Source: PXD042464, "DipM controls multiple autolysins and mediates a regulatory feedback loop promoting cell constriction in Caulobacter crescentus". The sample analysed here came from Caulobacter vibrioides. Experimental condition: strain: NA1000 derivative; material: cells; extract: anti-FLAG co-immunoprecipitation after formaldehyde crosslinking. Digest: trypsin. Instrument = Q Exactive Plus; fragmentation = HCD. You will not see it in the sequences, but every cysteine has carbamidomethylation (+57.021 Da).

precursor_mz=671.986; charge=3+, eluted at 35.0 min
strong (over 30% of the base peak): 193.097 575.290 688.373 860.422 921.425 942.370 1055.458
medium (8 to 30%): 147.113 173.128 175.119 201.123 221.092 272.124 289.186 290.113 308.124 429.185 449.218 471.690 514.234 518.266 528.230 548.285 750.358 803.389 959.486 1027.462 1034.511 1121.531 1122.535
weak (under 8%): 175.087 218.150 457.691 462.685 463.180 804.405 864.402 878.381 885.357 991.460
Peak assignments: {"175.12": "y1+ +R", "518.27": "y5+", "575.29": "y6+ +G", "688.37": "y7+ +I", "803.39": "y8+ +D", "860.42": "y9+ +G", "959.49": "y10+ +V", "885.36": "b9+", "942.37": "b10+ +G", "471.69": "b10++", "1055.46": "b11+ +L", "528.23": "b11++", "462.69": "b10-H2O++", "463.18": "b10-NH3++", "991.46": "b11-CH4SO+", "1027.46": "a11+", "272.12": "int. VGD"}
Ranked matches:
1) M(ox)DGNHSGGLGLVGDIGGTNAR (90%)
Modifications: oxidation on M1 | Protein match: Glucokinase (glk, B8GXA8) | Organism: Caulobacter vibrioides